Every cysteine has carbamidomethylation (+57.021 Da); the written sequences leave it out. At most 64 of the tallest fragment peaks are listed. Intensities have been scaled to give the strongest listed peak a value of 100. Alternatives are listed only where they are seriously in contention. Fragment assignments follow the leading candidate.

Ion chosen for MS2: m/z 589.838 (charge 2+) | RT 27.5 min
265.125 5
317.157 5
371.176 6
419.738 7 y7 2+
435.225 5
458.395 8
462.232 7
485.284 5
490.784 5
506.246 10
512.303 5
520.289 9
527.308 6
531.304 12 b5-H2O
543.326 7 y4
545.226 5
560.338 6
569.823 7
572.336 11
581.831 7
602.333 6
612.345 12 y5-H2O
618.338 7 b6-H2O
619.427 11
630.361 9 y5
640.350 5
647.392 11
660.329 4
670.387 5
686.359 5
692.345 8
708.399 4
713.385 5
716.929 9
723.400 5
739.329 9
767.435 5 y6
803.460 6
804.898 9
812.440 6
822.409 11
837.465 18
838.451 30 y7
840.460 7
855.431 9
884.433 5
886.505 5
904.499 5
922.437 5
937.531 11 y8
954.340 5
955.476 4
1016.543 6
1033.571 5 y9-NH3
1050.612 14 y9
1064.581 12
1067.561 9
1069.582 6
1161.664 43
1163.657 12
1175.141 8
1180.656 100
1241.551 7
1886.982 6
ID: QLVAHSPWLK
ID confidence: very high
Runners-up: n/a
PTMs: none
Calculated mass: 1177.6608 Da
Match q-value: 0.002
Precursor neutral mass: 1177.661 Da
Termini: one end was not made by the enzyme

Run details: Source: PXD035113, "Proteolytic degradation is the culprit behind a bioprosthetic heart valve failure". The sample originates from Homo sapiens. Digested with trypsin. Instrument | maXis.